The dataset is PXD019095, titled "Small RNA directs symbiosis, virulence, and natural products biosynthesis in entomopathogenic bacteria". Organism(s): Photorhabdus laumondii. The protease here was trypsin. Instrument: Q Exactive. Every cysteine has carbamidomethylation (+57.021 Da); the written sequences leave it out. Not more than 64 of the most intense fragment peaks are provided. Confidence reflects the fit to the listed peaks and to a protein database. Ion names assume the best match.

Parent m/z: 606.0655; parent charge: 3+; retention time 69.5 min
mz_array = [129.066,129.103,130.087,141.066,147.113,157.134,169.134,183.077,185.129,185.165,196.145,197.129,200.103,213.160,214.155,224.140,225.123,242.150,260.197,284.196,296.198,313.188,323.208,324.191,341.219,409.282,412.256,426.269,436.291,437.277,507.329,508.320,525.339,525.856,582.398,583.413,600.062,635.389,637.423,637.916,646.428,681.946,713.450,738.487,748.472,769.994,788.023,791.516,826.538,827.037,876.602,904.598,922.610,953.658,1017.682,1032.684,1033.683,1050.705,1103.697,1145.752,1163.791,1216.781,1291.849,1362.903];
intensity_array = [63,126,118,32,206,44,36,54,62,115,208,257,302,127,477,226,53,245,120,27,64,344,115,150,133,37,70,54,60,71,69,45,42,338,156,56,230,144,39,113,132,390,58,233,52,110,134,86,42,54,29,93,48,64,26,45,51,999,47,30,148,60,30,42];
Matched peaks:
y1: 147.113
y2: 260.197
y5: 583.413
y8: 953.658
y9: 1050.705
y9²⁺: 525.856
y10: 1163.791
y10²⁺: 582.398
y11: 1291.849
y11²⁺: 646.428
y12²⁺: 681.946
y13²⁺: 738.487
y14²⁺: 788.023
b2: 242.150
b3: 341.219
b5: 525.339
y1-H2O: 129.103
y1-NH3: 130.087
y9-NH3: 1033.683
y11-H2O²⁺: 637.423
y11-NH3²⁺: 637.916
b2-H2O: 224.140
b2-NH3: 225.123
b3-H2O: 323.208
b3-NH3: 324.191
b4-H2O: 436.291
b4-NH3: 437.277
b5-H2O: 507.329
b6-H2O: 635.389
b7-H2O: 748.472
b13-H2O²⁺: 713.450
b14-H2O²⁺: 769.994
b15-H2O²⁺: 826.538
a2: 214.155
parent-H2O³⁺: 600.062
internal LA-CO: 157.134
internal LA: 185.129
internal LV-CO: 185.165
internal AQ: 200.103
internal LV: 213.160
internal VLA: 284.196
internal LAQ: 313.188
internal VLAQ: 412.256
internal LAQL: 426.269
b15-H2O²⁺ isotope: 827.037
Proposed peptides:
1) QLVLAQLPTIRPLLLK	99%
PTMs: none | Monoisotopic mass: 1815.1710 Da | Error: +2.0 ppm | Explained intensity: 84% | From protein: High-affinity zinc uptake system protein ZnuA (znuA, A0A6L9JHZ5) | Position in protein: 107-122